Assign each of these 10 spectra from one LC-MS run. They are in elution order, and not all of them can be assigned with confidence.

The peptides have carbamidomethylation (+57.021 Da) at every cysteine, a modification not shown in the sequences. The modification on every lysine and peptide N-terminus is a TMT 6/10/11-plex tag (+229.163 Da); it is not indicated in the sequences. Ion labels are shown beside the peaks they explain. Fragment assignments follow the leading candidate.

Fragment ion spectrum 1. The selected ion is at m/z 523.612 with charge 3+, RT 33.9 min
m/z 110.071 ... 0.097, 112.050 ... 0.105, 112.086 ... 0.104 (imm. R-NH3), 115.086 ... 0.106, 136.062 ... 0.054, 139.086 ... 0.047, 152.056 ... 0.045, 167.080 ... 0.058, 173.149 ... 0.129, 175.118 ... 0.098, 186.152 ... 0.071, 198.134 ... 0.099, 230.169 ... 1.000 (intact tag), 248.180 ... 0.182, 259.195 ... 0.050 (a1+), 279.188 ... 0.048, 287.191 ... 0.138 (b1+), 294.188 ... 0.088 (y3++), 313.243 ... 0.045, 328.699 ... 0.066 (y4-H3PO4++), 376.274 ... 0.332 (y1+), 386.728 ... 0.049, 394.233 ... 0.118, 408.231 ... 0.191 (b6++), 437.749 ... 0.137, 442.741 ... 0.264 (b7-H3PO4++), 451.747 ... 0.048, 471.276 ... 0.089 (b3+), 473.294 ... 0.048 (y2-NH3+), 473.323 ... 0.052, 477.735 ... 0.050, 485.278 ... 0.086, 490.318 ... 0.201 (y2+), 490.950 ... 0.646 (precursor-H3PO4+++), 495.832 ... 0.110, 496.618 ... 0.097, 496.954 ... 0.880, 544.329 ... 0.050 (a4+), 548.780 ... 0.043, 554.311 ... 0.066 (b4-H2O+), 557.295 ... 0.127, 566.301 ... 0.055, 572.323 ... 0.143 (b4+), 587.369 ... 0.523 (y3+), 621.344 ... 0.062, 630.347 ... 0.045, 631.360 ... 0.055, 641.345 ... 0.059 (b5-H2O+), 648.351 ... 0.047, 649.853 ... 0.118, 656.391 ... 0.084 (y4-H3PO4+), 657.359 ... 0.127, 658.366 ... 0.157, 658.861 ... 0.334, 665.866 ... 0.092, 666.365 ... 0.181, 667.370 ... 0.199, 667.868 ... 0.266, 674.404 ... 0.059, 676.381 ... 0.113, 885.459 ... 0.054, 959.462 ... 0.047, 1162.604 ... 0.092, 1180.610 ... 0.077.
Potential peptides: {"GPSTSRS(ph)PNK": "near certain"}
Chemical formula: C57[13C]8H112N17[15N]2O23P | Calculated mass: 1567.8125 Da | Backbone bonds with an ion: 7 of 9 | Observed mass: 1567.814 Da

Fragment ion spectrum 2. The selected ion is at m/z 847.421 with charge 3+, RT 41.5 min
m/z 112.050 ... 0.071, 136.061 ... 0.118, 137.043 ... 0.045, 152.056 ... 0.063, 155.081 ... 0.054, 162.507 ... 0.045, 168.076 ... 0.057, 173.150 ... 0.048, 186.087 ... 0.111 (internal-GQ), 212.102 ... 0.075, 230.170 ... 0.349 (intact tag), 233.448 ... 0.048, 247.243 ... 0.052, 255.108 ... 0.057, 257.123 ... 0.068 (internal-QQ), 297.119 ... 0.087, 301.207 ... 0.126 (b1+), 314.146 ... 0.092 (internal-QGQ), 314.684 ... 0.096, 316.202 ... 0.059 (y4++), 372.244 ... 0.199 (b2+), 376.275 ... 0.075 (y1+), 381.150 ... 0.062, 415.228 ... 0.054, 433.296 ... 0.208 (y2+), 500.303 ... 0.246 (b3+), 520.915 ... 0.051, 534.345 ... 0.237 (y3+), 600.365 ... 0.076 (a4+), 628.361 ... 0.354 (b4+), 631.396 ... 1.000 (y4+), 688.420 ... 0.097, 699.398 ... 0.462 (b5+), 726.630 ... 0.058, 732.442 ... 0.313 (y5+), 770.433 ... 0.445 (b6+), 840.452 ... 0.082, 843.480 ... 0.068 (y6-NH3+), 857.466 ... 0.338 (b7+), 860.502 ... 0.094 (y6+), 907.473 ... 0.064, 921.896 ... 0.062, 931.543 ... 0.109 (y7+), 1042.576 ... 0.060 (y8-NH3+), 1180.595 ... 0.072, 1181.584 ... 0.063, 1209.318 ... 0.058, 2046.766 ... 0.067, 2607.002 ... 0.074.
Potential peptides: {"AAQQAASSS(ph)GQGQQAQTPTGK": "toss-up", "AAQQAASS(ph)SGQGQQAQTPTGK": "toss-up"}
The fragments leave the site open.
Observed mass: 2539.241 Da

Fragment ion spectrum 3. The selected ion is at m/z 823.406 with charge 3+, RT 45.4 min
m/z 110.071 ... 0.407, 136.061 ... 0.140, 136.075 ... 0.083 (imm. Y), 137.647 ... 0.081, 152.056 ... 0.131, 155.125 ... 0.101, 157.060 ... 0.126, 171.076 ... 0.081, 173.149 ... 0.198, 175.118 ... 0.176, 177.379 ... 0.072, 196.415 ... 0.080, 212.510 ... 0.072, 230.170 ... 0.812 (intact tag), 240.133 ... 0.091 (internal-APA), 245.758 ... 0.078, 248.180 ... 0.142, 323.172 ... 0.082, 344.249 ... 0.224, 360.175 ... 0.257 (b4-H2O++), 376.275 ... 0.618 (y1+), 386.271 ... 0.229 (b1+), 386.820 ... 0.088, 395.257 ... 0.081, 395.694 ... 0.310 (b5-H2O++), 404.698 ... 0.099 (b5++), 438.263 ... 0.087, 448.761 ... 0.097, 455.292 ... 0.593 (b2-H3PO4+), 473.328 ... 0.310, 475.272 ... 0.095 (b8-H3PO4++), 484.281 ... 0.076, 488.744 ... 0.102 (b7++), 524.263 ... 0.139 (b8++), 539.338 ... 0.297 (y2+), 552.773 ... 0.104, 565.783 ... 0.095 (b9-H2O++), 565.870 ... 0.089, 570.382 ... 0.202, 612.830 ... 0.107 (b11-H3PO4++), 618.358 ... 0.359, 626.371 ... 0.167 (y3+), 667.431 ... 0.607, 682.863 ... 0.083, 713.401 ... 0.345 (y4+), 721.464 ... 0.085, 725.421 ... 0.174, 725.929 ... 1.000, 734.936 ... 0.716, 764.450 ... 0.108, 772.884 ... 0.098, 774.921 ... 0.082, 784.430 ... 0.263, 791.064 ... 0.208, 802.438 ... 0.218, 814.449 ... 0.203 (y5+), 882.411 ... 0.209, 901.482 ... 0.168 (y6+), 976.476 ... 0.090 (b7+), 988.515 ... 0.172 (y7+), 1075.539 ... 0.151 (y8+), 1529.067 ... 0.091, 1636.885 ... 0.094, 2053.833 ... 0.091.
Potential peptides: {"RS(ph)PSAPAATSSASSSTSSYK": "very likely", "RSPS(ph)APAATSSASSSTSSYK": "long shot"}
The fragments leave the site open.
Chemical formula: C94[13C]8H169N26[15N]2O40P | Calculated mass: 2467.1998 Da | Backbone bonds with an ion: 12 of 19 | Observed mass: 2467.196 Da

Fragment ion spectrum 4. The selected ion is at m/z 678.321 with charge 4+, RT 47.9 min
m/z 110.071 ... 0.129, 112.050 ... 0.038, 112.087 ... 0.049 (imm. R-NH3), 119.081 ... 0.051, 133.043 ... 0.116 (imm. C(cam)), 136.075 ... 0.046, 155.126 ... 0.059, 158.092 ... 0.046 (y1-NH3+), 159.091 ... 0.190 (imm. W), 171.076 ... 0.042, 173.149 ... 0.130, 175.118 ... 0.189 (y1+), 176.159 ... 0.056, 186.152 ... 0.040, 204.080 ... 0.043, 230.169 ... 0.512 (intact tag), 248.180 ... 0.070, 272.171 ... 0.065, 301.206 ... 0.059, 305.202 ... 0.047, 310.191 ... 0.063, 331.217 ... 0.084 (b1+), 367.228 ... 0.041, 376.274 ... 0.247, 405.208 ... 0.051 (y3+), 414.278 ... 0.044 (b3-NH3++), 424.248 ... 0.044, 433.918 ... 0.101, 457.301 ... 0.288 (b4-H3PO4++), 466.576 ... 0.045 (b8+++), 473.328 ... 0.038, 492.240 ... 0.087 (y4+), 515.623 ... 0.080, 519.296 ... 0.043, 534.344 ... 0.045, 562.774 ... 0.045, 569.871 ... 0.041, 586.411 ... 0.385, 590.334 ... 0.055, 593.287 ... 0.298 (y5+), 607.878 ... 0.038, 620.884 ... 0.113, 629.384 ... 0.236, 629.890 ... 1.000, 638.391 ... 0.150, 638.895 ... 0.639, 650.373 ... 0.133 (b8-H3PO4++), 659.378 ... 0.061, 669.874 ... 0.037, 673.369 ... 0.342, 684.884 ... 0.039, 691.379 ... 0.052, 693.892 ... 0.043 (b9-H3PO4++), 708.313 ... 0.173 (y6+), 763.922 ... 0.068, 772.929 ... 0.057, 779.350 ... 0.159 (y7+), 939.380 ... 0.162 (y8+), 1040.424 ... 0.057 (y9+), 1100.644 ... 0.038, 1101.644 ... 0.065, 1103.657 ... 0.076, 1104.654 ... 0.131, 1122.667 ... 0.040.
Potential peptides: {"TRKS(ph)PSSDSWTCADTSTER": "very likely"}
Chemical formula: C102[13C]8H179N30[15N]2O43PS | Calculated mass: 2709.2471 Da | Backbone bonds with an ion: 10 of 18 | Observed mass: 2709.255 Da

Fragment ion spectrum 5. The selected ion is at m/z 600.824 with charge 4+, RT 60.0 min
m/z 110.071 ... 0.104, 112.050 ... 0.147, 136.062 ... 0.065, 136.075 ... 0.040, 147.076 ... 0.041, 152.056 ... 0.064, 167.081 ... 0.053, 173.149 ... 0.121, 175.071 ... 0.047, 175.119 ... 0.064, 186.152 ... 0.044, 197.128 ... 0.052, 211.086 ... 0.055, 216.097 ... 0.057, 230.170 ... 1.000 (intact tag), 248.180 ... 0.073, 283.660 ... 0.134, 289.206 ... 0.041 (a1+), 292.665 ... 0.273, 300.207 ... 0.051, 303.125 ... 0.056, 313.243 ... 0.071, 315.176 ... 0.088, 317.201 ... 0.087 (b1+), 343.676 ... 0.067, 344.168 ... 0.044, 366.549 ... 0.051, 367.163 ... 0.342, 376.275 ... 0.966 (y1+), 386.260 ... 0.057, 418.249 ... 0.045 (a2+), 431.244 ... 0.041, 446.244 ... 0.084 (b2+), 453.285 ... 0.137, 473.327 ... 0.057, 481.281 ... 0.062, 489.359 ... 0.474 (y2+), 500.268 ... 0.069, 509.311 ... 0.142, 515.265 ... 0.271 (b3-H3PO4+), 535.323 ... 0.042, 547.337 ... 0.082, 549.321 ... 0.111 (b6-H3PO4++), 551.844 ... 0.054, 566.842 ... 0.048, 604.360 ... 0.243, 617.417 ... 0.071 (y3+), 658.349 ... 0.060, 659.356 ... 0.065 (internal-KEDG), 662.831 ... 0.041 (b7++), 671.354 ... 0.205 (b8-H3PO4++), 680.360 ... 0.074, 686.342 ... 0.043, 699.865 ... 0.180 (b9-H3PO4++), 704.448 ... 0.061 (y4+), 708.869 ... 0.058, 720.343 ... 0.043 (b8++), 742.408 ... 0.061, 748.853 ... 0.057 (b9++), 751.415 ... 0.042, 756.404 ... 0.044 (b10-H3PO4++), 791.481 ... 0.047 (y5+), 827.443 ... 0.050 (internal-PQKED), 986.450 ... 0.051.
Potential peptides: {"SES(ph)PQKEDGLSSQLK": "very likely"}
Chemical formula: C91[13C]12H174N22[15N]3O37P | Calculated mass: 2399.2554 Da | Backbone bonds with an ion: 10 of 14 | Observed mass: 2399.267 Da

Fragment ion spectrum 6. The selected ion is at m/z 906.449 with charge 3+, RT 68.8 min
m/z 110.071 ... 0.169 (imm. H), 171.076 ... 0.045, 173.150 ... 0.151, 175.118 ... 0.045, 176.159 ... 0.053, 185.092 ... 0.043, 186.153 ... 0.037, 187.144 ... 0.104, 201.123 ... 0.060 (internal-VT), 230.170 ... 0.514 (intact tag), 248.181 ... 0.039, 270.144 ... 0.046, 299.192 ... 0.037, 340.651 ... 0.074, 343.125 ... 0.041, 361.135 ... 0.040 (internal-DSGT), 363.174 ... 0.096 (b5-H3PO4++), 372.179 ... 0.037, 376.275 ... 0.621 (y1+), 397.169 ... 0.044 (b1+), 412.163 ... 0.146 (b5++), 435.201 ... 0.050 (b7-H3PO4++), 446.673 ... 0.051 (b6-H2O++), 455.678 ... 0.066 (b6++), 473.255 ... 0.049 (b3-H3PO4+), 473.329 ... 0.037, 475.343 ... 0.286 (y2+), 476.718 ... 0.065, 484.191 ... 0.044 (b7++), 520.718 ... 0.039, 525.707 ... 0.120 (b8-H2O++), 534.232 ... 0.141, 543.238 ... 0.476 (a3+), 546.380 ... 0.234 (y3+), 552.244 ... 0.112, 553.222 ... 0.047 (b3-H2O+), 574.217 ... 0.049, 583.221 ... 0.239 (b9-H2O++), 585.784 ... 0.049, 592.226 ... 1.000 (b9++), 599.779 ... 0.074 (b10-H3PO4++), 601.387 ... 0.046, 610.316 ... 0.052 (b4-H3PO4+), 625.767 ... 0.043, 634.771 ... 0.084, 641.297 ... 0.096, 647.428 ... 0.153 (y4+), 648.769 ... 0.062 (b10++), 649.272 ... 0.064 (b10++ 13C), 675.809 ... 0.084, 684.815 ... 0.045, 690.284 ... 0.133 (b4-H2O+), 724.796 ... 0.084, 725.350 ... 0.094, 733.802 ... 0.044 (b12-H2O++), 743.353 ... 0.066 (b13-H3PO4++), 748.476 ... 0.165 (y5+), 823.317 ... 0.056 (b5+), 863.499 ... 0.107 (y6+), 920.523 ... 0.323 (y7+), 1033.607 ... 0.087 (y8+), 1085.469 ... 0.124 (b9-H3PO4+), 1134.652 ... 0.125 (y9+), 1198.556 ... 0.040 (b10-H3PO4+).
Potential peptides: {"S(ph)SSHDSGTDITSVTLGDTTAVK": "very likely"}
Chemical formula: C104[13C]8H188N27[15N]2O46P | Calculated mass: 2716.3210 Da | Backbone bonds with an ion: 15 of 21 | Observed mass: 2716.325 Da

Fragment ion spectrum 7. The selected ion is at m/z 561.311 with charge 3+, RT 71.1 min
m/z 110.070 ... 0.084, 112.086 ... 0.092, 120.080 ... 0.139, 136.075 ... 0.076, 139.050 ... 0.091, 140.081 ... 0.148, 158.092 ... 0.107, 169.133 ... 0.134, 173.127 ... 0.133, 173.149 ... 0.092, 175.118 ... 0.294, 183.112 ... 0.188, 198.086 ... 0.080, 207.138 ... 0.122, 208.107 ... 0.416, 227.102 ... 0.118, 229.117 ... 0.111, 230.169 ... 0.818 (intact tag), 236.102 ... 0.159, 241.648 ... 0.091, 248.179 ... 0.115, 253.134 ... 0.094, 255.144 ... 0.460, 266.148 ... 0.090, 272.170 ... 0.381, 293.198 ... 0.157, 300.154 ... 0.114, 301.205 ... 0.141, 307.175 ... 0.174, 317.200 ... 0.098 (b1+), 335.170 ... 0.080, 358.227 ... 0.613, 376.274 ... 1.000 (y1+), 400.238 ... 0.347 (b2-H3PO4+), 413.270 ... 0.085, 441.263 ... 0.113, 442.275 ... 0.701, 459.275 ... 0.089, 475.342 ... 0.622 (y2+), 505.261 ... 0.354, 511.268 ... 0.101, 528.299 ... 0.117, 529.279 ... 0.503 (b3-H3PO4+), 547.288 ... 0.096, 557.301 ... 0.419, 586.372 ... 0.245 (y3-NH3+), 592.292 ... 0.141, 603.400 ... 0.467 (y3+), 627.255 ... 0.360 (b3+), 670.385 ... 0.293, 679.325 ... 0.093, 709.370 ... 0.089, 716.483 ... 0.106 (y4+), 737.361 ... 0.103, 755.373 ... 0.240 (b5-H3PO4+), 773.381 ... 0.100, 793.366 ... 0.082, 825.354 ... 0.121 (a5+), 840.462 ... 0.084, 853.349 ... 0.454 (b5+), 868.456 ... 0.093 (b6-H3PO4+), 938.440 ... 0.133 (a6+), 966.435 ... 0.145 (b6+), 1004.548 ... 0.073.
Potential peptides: {"ST(ph)EPELIQVK": "near certain"}
Chemical formula: C66[13C]8H127N14[15N]2O25P | Calculated mass: 1680.9105 Da | Backbone bonds with an ion: 7 of 9 | Observed mass: 1680.911 Da

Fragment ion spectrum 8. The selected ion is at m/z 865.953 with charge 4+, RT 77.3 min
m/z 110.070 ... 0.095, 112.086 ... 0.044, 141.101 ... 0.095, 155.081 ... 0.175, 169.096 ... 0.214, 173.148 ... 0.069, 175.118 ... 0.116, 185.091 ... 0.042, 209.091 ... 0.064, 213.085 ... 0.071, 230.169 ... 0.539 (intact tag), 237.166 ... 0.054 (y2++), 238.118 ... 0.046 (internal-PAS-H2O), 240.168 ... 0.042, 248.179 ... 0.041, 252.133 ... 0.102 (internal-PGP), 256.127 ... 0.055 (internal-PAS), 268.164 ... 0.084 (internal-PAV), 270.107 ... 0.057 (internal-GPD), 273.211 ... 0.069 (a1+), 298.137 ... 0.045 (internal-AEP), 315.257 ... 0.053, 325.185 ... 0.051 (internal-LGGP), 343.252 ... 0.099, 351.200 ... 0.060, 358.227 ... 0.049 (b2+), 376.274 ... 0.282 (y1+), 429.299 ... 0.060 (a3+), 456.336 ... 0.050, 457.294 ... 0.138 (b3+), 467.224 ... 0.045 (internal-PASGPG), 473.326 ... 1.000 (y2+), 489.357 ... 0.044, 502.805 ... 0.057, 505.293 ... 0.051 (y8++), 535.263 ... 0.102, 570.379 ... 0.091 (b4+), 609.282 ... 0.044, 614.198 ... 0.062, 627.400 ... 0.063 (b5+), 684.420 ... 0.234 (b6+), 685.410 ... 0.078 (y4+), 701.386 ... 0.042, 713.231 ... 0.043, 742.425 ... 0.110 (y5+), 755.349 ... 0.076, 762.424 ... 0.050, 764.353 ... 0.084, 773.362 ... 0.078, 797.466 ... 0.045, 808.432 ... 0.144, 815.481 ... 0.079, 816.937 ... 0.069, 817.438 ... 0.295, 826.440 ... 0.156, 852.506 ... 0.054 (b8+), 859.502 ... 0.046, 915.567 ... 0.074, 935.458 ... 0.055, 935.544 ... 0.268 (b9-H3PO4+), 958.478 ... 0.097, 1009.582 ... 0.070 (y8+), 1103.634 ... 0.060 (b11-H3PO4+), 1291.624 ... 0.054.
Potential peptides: {"AGVLGGPAT(ph)PASGPGPASAEPAVTEPGLGPDPK": "very likely"}
Chemical formula: C144[13C]8H245N36[15N]2O51P | Calculated mass: 3459.7693 Da | Backbone bonds with an ion: 11 of 32 | Observed mass: 3459.783 Da

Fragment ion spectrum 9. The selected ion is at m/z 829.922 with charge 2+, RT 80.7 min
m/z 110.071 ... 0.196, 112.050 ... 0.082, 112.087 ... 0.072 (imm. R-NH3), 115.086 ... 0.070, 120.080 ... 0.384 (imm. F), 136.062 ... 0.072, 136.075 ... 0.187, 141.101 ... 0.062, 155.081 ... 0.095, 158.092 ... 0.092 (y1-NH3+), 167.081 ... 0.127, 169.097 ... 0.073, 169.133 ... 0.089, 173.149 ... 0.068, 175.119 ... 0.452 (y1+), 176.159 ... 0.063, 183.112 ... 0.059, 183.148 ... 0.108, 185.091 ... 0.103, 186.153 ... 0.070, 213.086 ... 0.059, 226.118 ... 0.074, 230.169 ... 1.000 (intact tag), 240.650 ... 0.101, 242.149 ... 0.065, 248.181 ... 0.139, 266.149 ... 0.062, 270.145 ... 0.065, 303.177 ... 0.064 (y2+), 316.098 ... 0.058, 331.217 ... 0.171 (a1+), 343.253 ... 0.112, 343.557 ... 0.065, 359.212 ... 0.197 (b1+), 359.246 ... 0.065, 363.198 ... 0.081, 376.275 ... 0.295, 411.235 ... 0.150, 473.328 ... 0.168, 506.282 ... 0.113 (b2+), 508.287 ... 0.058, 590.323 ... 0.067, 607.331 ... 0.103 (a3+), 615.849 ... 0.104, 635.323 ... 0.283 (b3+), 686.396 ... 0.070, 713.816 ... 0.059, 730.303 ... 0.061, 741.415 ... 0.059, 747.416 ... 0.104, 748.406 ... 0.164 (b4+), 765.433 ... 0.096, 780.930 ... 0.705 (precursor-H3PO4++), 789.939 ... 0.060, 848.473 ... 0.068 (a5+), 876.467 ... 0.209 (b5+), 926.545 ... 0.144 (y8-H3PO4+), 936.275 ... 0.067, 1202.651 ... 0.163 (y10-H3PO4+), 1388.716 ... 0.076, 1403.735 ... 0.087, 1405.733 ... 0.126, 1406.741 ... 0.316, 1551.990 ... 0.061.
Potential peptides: {"EFELQS(ph)LSLQR": "likely", "EFELQSLS(ph)LQR": "long shot"}
The fragments leave the site open.
Observed mass: 1657.829 Da

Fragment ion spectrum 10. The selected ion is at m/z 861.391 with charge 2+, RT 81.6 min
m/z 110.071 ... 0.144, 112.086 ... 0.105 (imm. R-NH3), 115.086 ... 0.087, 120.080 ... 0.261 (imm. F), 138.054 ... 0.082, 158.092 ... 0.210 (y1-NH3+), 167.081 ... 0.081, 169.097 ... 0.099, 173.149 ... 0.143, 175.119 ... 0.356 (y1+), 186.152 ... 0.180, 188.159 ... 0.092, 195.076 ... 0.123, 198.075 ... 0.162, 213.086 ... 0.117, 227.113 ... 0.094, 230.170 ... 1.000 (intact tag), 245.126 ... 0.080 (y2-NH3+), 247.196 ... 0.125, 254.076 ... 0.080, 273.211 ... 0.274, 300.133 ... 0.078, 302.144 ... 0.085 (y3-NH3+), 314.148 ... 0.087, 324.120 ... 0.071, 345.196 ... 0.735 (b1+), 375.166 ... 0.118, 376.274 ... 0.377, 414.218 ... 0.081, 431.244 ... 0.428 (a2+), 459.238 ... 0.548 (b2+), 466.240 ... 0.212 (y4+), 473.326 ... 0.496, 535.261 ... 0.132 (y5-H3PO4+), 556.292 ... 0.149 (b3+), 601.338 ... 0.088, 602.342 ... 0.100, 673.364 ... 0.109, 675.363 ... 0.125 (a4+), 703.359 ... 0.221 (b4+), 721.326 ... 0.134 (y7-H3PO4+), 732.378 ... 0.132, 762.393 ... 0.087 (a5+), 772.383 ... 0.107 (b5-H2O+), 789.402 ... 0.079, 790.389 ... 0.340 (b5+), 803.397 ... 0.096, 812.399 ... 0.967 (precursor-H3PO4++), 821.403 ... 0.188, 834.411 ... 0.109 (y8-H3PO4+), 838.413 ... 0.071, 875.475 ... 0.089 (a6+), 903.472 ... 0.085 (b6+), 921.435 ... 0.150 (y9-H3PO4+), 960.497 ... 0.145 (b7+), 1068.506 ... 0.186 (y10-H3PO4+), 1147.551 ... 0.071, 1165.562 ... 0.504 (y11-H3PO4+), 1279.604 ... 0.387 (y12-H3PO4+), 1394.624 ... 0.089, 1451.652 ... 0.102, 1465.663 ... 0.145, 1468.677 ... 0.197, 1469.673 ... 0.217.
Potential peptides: {"DNPFSLGES(ph)FGSR": "near certain"}
Chemical formula: C69[13C]4H110N18[15N]O27P | Calculated mass: 1720.7661 Da | Backbone bonds with an ion: 9 of 12 | Observed mass: 1720.767 Da

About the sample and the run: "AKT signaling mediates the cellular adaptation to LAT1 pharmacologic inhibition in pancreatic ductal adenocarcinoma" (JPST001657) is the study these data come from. Sample source (organism): Homo sapiens. Digestion protease: trypsin. These spectra were measured on Q Exactive.